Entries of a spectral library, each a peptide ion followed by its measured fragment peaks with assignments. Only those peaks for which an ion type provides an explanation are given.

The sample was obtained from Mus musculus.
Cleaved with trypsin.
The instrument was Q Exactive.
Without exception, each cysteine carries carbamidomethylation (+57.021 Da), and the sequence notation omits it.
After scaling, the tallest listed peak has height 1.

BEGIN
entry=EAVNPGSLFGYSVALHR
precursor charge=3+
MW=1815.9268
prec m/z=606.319
m/z,相対強度,帰属
127.0866,0.04,int. PG-CO
136.0760,0.52,imm Y
155.0816,0.39,int. PG
173.0924,0.44,a2
173.1289,0.14,int. SL-CO
175.1194,0.38,y1
183.0767,0.22,b2-H2O
201.0873,0.63,b2
201.1233,0.08,int. SL
212.1031,0.12,int. NP
214.1188,0.33,int. VN
224.1034,0.20,int. PGS-H2O
242.1138,0.45,int. PGS
282.1447,0.17,b3-H2O
295.1505,0.05,y2-NH3
300.1563,0.13,b3
312.1787,0.25,y2
355.1971,0.16,int. PGSL
396.1884,0.08,b4-H2O
425.2617,0.26,y3
496.3002,0.52,y4
502.2655,0.09,int. PGSLF
525.2804,0.05,y9++
581.8243,0.04,y10++
595.3695,0.22,y5
653.8491,0.05,y12++
665.3764,0.04,y6-NH3
682.4004,0.62,y6
693.3745,0.04,y13-H2O++
702.3752,0.43,y13++
845.4615,0.26,y7
902.4844,1.00,y8
1049.5544,0.71,y9
1306.6979,0.15,y12
END
How sure: 0.99